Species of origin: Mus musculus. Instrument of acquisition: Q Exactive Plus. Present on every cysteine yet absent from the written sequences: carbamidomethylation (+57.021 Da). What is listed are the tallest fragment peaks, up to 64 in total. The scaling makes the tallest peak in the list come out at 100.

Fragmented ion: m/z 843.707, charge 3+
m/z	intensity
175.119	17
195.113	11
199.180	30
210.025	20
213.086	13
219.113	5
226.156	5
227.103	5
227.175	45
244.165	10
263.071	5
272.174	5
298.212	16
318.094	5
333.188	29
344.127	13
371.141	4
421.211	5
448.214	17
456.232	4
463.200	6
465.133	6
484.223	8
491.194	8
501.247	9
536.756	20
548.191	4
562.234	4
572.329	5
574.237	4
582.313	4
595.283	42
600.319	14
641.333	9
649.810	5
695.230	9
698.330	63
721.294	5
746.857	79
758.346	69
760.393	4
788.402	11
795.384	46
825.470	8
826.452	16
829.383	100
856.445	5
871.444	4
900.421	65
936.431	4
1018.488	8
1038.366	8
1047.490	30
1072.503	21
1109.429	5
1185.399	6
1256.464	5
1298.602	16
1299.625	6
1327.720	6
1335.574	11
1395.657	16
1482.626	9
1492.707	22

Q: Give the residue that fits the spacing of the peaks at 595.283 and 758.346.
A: The difference is 163.063, which corresponds to tyrosine (Y), residue mass 163.063.

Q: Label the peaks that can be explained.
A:
y1 +R	175.119
y3 +SA	333.188
y4 +D	448.214
y5 +F	595.283
y6 +Y	758.346
y7 +A	829.383
y8 +A	900.421
y9 +F	1047.490
b2 +IL	227.175
b3 +A	298.212
b6 +PDM	641.333
b7 +F	788.402
b9 +TE	1018.488
b12 +SDD	1335.574
b8-H2O	871.444
a2	199.180
PD internal	213.086
FA internal	219.113
DM[Oxidation] internal	263.071
SDD internal	318.094
PDM internal	344.127
SDDM[Oxidation] internal	465.133
PDMF internal	491.194
PDMFTE internal	721.294

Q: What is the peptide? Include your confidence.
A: ILAPDMFTESDDM[Oxidation]FAAYFDSAR
Confidence: 99%

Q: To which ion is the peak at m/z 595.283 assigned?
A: The ion y5 accounts for m/z 595.283: the last 5 residues (FDSAR), charge 1+.

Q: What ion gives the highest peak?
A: m/z 829.383 is identified as y7, representing the last 7 residues (AYFDSAR), charge 1+.

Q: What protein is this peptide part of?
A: Serine/threonine-protein kinase PRP4 homolog (Prp4k, Q61136), residues 627 to 648.

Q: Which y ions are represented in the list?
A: y1, y3, y4, y5, y6, y7, y8 and y9.